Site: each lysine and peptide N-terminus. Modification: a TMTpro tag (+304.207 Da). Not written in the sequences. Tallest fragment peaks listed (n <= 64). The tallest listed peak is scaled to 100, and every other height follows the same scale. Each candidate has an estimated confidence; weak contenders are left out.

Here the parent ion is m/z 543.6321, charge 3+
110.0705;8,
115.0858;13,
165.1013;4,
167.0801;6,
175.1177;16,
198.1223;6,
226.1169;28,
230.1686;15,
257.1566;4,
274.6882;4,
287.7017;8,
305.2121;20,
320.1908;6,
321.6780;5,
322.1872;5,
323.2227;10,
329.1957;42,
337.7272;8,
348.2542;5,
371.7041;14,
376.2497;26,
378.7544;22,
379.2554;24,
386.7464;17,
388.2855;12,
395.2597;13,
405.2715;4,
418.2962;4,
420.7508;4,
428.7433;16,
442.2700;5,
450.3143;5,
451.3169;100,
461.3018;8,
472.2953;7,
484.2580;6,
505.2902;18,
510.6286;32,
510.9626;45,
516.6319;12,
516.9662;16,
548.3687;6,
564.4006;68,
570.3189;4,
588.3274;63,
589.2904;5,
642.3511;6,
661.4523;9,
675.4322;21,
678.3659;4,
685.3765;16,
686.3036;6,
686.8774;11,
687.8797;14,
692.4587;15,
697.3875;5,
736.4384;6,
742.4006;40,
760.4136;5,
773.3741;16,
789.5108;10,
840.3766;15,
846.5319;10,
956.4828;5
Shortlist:
#1 AET[Phospho]PGPQIK (confidence 99%)
PTMs: phosphorylation on T3 | Calculated monoisotopic mass: 1627.8832 Da | Intensity explained: 51% | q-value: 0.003 | Neutral mass: 1627.874 Da | Order taken from the database: none
Assigned peaks: 198.1223 is int PQ-CO; 226.1169 is int PQ; 305.2121 is tag ion; 348.2542 is a1; 376.2497 is b1; 386.7464 is y4-NH3++; 395.2597 is y4++; 451.3169 is y1; 472.2953 is y6++; 505.2902 is b2; 564.4006 is y2; 588.3274 is b3-H3PO4; 675.4322 is y3-NH3; 685.3765 is b4-H3PO4; 686.3036 is b3; 692.4587 is y3; 742.4006 is b5-H3PO4; 789.5108 is y4; 840.3766 is b5; 846.5319 is y5

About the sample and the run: Conditions of this sample: fraction: 7. The enzyme used for digestion was trypsin. The technique used to fragment the peptides was HCD.